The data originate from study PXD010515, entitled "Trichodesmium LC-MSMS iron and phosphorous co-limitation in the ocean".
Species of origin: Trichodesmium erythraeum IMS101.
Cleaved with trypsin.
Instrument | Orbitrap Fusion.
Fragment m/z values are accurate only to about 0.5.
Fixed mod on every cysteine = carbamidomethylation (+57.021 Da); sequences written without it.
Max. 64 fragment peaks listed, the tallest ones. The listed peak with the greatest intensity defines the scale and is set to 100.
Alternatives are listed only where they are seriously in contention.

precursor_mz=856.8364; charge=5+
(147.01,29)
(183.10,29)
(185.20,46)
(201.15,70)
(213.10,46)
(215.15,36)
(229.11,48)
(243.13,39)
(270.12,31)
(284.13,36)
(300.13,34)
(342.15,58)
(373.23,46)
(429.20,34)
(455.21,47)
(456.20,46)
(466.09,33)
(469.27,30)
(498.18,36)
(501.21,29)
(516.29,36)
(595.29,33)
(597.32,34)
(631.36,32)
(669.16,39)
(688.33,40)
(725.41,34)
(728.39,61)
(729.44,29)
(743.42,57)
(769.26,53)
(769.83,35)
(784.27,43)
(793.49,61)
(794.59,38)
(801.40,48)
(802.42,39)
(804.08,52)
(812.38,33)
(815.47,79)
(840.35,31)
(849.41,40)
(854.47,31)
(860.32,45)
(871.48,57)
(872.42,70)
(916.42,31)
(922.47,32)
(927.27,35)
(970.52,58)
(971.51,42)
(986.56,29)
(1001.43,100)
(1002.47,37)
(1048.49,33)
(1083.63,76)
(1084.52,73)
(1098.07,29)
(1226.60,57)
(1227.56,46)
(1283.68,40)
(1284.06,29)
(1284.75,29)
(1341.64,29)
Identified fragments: 373.23: y3 +PTR, 501.21: y4 +K, 916.42: y8, 1227.56: y11 +PIT, 1098.07: y19^2, 1283.68: y22^2 +EEI, 213.10: b2 +VI, 342.15: b3 +E, 455.21: b4 +L, 185.20: a2
Peptide: VIELIPDASVCGLFSLEEITTNKEEHQPITEGN(+0.98)NKPTR
Confidence in the match: less likely, 25%
Alternative assignments: VIELIPDASVCGLFSLEEITTNKEEHQPITEGNN(+0.98)KPTR (less likely, 20%); VIELIPDASVCGLFSLEEITTN(+0.98)KEEHQPITEGNNKPTR (less likely, 20%); VIELIPDASVCGLFSLEEITTNKEEHQPITEGNNKPTR isolated at M+1 (less likely, 10%)
Observed mass: 4279.146 Da